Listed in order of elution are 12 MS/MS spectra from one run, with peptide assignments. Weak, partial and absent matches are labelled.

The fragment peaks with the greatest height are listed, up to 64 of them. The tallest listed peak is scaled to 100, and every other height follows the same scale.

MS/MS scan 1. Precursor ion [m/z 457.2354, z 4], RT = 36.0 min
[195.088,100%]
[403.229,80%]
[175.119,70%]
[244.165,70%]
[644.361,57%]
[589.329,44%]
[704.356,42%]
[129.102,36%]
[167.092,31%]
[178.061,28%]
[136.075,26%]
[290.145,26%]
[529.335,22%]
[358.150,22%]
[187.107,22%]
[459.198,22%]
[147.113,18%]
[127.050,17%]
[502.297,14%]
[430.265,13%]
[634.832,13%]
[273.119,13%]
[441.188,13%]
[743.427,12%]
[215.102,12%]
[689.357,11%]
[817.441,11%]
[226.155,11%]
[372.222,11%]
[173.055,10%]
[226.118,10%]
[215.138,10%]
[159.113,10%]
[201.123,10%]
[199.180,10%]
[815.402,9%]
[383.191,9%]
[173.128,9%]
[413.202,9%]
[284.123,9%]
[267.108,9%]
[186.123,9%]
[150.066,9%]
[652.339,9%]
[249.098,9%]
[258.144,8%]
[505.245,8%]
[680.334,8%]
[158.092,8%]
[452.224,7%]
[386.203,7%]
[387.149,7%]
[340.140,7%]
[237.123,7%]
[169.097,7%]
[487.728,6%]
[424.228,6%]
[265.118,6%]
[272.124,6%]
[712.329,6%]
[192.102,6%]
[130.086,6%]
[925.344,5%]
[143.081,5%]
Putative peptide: GHYTVGKEHIDSVLDR (prob. 0.99)
Mods: none
Fragment ions: 175.119 y1 | 290.145 y2 | 403.229 y3 | 502.297 y4 | 589.329 y5 | 704.356 y6 | 817.441 y7 | 634.832 y11++ | 195.088 b2 | 358.150 b3 | 459.198 b4 | 505.245 b9++ | 413.202 b11+++ | 158.092 y1-NH3 | 273.119 y2-NH3 | 386.203 y3-NH3 | 340.140 b3-H2O | 441.188 b4-H2O | 167.092 a2 | 159.113 internal SV-CO | 169.097 internal SV-H2O | 173.128 internal TV-CO | 186.123 internal GK | 187.107 internal SV | 201.123 internal TV | 237.123 internal YT-CO | 249.098 internal EH-H2O | 258.144 internal KE | 265.118 internal YT | 267.108 internal EH | 452.224 internal GKEH | 136.075 imm. Y

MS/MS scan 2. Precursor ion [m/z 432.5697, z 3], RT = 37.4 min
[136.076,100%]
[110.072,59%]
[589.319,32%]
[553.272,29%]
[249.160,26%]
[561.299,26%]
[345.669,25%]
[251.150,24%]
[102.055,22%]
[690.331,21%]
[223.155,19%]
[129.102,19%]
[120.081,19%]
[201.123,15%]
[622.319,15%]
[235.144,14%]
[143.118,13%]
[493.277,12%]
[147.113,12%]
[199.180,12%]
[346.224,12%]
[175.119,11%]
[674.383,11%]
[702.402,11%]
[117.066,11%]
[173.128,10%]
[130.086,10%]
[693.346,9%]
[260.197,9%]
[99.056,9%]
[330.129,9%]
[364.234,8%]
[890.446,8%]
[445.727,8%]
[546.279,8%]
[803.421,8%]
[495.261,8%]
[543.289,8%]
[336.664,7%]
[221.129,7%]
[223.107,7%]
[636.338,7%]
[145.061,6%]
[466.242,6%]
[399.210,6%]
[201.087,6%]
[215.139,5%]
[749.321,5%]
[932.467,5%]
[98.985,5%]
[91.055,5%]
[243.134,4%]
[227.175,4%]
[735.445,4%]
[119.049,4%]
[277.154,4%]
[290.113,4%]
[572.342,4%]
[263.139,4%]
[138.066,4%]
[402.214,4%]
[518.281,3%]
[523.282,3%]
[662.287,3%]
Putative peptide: HLLEEIEREK (prob. 0.99)
Mods: none
Fragment ions: 147.113 y1 | 561.299 y4 | 674.383 y5 | 803.421 y6 | 402.214 y6++ | 932.467 y7 | 523.282 y8++ | 251.150 b2 | 364.234 b3 | 493.277 b4 | 622.319 b5 | 129.102 y1-H2O | 130.086 y1-NH3 | 543.289 y4-H2O | 346.224 b3-H2O | 223.155 a2 | 102.055 imm. E | 110.072 imm. H
Probable co-eluting peptide: GSYVSIHSSGFR (3+), giving 145.061 b2 | 175.119 y1 | 466.242 y4 | 553.272 y5 | 690.331 y6 | 890.446 y8

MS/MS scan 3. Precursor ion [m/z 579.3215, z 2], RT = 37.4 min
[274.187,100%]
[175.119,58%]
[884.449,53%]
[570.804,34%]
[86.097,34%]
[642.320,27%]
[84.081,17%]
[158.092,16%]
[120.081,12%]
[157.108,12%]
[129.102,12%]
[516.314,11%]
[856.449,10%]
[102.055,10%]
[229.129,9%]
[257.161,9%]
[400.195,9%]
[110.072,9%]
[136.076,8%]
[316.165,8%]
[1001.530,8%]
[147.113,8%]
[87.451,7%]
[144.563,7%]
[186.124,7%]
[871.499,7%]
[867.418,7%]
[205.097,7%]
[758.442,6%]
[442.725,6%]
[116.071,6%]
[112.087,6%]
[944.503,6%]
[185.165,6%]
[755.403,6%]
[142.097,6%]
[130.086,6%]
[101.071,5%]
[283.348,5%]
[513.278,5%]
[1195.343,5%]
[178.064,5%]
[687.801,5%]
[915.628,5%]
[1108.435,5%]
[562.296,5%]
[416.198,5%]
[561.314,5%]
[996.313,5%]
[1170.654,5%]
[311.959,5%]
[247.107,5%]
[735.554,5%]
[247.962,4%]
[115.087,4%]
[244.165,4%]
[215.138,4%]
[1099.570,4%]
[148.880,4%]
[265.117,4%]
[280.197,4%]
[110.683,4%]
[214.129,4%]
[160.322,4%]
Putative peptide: RGGELELEVR (prob. 0.90)
Mods: none
Fragment ions: 175.119 y1 | 274.187 y2 | 516.314 y4 | 758.442 y6 | 944.503 y8 | 1001.530 y9 | 214.129 b2 | 400.195 b4 | 513.278 b5 | 642.320 b6 | 755.403 b7 | 884.449 b8 | 442.725 b8++ | 157.108 y1-H2O | 158.092 y1-NH3 | 257.161 y2-NH3 | 867.418 b8-NH3 | 856.449 a8 | 570.804 precursor-NH3++ | 86.097 imm. L/I | 102.055 imm. E | 112.087 imm. R-NH3

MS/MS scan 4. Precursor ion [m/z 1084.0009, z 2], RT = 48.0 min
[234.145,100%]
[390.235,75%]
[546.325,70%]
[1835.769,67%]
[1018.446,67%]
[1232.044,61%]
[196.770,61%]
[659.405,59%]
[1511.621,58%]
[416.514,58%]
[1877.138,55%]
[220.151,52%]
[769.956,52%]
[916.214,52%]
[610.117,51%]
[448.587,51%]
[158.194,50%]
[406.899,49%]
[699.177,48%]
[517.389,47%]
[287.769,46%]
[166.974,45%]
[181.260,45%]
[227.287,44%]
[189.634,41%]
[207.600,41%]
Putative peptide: SRGDASESLDC[Carbamidomethyl]SNEIGVGVSK (prob. 0.90)
Mods: carbamidomethylation on C11
Fragment ions: 234.145 y2 | 390.235 y4 | 546.325 y6 | 659.405 y7 | 1018.446 b10

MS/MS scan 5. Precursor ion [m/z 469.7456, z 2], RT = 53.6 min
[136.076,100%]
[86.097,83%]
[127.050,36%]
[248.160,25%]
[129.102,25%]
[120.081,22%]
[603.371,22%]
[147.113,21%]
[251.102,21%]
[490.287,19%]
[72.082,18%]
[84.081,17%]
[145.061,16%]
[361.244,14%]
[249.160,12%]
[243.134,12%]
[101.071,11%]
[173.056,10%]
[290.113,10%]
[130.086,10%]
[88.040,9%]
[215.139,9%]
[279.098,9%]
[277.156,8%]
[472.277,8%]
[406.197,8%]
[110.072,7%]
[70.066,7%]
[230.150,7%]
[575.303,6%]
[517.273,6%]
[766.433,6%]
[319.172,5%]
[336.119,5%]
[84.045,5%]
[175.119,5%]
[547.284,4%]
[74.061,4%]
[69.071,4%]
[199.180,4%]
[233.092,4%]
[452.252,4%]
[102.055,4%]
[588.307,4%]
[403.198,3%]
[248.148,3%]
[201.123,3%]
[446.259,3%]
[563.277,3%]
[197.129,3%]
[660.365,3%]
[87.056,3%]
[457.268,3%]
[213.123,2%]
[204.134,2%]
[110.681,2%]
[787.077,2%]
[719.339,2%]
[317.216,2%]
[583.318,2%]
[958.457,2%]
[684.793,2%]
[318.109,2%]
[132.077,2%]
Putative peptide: GDYLEITK (prob. 0.99)
Mods: none
Fragment ions: 147.113 y1 | 248.160 y2 | 361.244 y3 | 490.287 y4 | 603.371 y5 | 766.433 y6 | 173.056 b2 | 336.119 b3 | 129.102 y1-H2O | 130.086 y1-NH3 | 230.150 y2-H2O | 472.277 y4-H2O | 318.109 b3-H2O | 145.061 a2 | 197.129 internal IT-H2O | 215.139 internal IT | 243.134 internal LE | 249.160 internal YL-CO | 251.102 internal DY-CO | 277.156 internal YL | 279.098 internal DY | 406.197 internal YLE | 457.268 internal LEIT | 74.061 imm. T | 84.045 imm. E-H2O | 84.081 imm. K-NH3 | 86.097 imm. L/I | 88.040 imm. D | 102.055 imm. E | 136.076 imm. Y

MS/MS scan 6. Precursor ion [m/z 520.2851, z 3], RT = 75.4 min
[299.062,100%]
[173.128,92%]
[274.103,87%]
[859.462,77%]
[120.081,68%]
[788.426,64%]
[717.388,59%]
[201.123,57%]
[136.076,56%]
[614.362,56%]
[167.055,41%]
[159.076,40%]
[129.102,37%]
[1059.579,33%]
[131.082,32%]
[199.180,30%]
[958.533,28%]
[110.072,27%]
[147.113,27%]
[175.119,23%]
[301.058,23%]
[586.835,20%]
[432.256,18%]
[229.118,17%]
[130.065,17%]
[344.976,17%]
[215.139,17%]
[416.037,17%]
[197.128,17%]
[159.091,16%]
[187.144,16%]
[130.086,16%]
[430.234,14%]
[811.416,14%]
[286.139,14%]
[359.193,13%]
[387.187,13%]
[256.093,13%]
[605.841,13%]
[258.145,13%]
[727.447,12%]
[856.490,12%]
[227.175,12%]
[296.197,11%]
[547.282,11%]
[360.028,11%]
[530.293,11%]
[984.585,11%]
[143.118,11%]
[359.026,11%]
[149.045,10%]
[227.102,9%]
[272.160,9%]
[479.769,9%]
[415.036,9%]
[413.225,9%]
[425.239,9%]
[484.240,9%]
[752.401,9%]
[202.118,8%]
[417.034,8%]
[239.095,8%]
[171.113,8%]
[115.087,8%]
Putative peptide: TGDIITVAAGLDREK (prob. 0.99)
Mods: none
Fragment ions: 147.113 y1 | 432.256 y3 | 547.282 y4 | 717.388 y6 | 788.426 y7 | 859.462 y8 | 430.234 y8++ | 958.533 y9 | 479.769 y9++ | 1059.579 y10 | 530.293 y10++ | 586.835 y11++ | 159.076 b2 | 274.103 b3 | 387.187 b4 | 129.102 y1-H2O | 130.086 y1-NH3 | 258.145 y2-H2O | 256.093 b3-H2O | 131.082 a2 | 359.193 a4 | 272.160 internal TVA | 286.139 internal GDI

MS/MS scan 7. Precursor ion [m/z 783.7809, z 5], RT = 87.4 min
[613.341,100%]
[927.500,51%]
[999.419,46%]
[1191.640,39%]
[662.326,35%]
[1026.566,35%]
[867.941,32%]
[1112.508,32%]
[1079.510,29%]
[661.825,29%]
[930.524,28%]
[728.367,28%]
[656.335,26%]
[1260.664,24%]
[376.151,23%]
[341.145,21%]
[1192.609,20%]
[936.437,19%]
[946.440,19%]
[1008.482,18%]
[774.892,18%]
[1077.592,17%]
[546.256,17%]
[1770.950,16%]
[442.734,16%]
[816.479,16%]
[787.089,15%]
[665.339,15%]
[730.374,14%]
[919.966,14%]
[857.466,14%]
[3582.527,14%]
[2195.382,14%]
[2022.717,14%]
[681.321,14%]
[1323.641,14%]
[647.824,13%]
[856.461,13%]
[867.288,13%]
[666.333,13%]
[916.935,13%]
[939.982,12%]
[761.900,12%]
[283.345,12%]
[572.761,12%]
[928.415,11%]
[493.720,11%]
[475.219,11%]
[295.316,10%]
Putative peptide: QVIAHHPMQSISFASGGDTDTPDYVAYVAKDPVNQR (prob. 0.90)
Mods: none
Fragment ions: 613.341 y5 | 728.367 y6 | 856.461 y7 | 927.500 y8 | 1026.566 y9 | 1260.664 y11 | 761.900 y13++ | 867.941 y15++ | 665.339 b12++ | 656.335 b12-H2O++ | 376.151 internal PDY | 475.219 internal PDYV | 546.256 internal PDYVA | 857.466 y7 M+1

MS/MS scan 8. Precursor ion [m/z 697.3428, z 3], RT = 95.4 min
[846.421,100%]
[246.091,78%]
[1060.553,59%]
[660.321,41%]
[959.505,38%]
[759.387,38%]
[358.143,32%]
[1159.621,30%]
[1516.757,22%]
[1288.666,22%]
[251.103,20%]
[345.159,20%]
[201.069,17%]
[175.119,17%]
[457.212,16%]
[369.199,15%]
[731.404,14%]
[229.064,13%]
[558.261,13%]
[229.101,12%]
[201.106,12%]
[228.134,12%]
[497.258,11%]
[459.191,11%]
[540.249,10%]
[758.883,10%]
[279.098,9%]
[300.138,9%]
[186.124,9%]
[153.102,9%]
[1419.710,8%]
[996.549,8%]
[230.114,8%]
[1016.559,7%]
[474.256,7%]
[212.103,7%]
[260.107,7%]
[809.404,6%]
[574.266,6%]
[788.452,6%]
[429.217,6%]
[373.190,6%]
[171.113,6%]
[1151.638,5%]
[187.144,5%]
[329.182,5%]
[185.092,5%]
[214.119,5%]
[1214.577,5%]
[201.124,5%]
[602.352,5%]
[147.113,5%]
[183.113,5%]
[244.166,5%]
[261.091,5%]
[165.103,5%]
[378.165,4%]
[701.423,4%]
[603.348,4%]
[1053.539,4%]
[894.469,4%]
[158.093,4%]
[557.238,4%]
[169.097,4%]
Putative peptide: MNVQTPMEVTISVYQGHR (prob. 0.99)
Mods: none
Fragment ions: 175.119 y1 | 369.199 y3 | 497.258 y4 | 660.321 y5 | 759.387 y6 | 846.421 y7 | 959.505 y8 | 1060.553 y9 | 1159.621 y10 | 1288.666 y11 | 1419.710 y12 | 1516.757 y13 | 758.883 y13++ | 809.404 y14++ | 246.091 b2 | 345.159 b3 | 574.266 b5 | 158.093 y1-NH3 | 229.064 b2-NH3 | 557.238 b5-NH3 | 183.113 internal VT-H2O | 186.124 internal NV-CO | 201.106 internal PM-CO | 201.124 internal VT | 212.103 internal QT-H2O | 214.119 internal NV | 228.134 internal VQ | 229.101 internal PM | 230.114 internal QT | 261.091 internal ME | 329.182 internal VQT | 358.143 internal PME | 457.212 internal PMEV | 459.191 internal TPME | 558.261 internal PMEVT

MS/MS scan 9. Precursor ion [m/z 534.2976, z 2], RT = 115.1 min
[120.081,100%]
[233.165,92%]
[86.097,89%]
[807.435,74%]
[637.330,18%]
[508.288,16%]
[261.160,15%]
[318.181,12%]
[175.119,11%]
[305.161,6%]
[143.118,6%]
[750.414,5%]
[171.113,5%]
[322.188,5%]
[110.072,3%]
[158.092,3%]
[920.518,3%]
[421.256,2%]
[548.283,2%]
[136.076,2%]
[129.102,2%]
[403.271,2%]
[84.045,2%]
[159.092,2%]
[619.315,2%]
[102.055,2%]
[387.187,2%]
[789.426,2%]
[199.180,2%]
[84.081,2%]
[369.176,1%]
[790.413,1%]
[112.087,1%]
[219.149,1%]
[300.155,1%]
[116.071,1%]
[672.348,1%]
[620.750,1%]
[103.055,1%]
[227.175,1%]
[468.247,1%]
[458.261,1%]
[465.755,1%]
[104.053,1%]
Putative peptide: FIGLESVFR (prob. 0.99)
Mods: none
Fragment ions: 175.119 y1 | 322.188 y2 | 421.256 y3 | 508.288 y4 | 637.330 y5 | 750.414 y6 | 807.435 y7 | 920.518 y8 | 261.160 b2 | 318.181 b3 | 158.092 y1-NH3 | 305.161 y2-NH3 | 619.315 y5-H2O | 789.426 y7-H2O | 790.413 y7-NH3 | 233.165 a2 | 143.118 internal IG-CO | 171.113 internal IG | 300.155 internal GLE | 387.187 internal GLES | 84.045 imm. E-H2O | 86.097 imm. L/I | 102.055 imm. E | 112.087 imm. R-NH3 | 120.081 imm. F

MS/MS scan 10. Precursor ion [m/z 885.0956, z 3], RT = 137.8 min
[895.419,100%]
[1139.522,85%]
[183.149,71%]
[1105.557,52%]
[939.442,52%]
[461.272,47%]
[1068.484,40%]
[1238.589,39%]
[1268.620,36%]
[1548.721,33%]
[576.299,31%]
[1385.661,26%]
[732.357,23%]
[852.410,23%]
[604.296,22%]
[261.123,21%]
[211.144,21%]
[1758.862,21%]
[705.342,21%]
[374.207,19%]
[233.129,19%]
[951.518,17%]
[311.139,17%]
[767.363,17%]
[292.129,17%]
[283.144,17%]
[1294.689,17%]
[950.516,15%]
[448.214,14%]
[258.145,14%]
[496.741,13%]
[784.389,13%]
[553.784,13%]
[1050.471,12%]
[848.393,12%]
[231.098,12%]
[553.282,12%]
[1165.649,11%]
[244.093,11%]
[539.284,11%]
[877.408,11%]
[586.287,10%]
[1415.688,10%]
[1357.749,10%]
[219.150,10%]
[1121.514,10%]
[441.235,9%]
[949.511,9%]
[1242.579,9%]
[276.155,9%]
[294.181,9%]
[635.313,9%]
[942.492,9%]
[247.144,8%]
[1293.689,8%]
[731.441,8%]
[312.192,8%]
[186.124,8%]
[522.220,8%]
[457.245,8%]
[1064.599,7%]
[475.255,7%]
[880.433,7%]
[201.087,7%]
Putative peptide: PYITEYQPIYFVAESFEDGKEK (prob. 0.50); YPITEYQPIYFVAESFEDGKEK (prob. 0.20)
The order of two neighbouring residues is in doubt.
Fragment ions under the best match: 276.155 y2 | 461.272 y4 | 576.299 y5 | 705.342 y6 | 852.410 y7 | 939.442 y8 | 1068.484 y9 | 1139.522 y10 | 1238.589 y11 | 1385.661 y12 | 1548.721 y13 | 1758.862 y15 | 261.123 b2 | 374.207 b3 | 475.255 b4 | 604.296 b5 | 767.363 b6 | 895.419 b7 | 1105.557 b9 | 1268.620 b10 | 1415.688 b11 | 258.145 y2-H2O | 1050.471 y9-H2O | 1121.514 y10-H2O | 457.245 b4-H2O | 586.287 b5-H2O | 877.408 b7-H2O | 233.129 a2 | 183.149 internal PI-CO | 186.124 internal GK | 201.087 internal AE | 211.144 internal PI | 219.150 internal FV-CO | 231.098 internal TE | 247.144 internal FV | 283.144 internal YF-CO | 292.129 internal YQ | 311.139 internal YF | 522.220 internal TEYQ

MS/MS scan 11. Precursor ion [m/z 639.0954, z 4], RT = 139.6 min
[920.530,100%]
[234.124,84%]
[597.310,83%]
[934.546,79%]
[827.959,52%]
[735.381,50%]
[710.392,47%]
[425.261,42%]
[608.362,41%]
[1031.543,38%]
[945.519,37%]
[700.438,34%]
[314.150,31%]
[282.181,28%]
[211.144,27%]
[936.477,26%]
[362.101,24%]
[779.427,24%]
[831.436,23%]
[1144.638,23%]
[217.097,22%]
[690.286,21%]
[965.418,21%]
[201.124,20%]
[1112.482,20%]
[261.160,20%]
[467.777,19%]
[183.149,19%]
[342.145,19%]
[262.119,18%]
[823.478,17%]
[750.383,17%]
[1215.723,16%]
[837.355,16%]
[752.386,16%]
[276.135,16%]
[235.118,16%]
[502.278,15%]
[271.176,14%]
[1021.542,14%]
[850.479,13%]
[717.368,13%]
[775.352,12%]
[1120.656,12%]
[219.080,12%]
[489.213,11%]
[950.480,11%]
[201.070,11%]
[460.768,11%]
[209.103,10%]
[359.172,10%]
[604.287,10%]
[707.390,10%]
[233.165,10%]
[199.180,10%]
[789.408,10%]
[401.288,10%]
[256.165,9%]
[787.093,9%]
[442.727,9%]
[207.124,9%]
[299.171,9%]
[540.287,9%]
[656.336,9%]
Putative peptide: KGSQEC[Carbamidomethyl]FQFILPALPHAIDLLR (prob. 0.90)
Mods: carbamidomethylation on C6
Fragment ions: 401.288 y3 | 700.438 y6 | 934.546 y8 | 467.777 y8++ | 1215.723 y11 | 608.362 y11++ | 690.286 b6 | 837.355 b7 | 965.418 b8 | 1112.482 b9 | 271.176 y2-NH3 | 604.287 b10-H2O++ | 282.181 internal LPA

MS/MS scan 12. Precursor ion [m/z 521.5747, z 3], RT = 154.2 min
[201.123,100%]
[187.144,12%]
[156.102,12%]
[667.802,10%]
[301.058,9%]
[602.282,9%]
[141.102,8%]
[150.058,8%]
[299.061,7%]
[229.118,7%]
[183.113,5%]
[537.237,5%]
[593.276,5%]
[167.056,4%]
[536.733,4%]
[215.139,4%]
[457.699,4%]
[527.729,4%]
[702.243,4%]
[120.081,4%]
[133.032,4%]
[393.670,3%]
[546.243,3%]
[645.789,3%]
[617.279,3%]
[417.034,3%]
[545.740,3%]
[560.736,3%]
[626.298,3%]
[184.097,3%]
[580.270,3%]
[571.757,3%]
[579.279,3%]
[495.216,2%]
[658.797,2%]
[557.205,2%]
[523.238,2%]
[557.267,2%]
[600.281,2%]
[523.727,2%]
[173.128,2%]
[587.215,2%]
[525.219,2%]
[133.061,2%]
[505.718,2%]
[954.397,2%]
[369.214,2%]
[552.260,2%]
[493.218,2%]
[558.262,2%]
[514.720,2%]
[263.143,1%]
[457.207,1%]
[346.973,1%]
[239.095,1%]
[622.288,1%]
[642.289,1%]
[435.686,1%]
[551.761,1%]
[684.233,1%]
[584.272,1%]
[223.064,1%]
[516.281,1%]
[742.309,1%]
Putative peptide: EVTLMMMC[Carbamidomethyl]YGVTK (prob. 0.90)
Mods: carbamidomethylation on C8
Fragment ions: 495.216 y8++ | 560.736 y9++ | 617.279 y10++ | 667.802 y11++ | 229.118 b2 | 658.797 y11-H2O++ | 201.123 a2 | 187.144 internal TL-CO | 215.139 internal TL

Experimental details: The specimen is from Dicentrarchus labrax. Experimental condition: material: liver; time: 85 days of feeding. The proteins underwent trypsin digestion. The mass spectrometer used for acquisition was Q Exactive.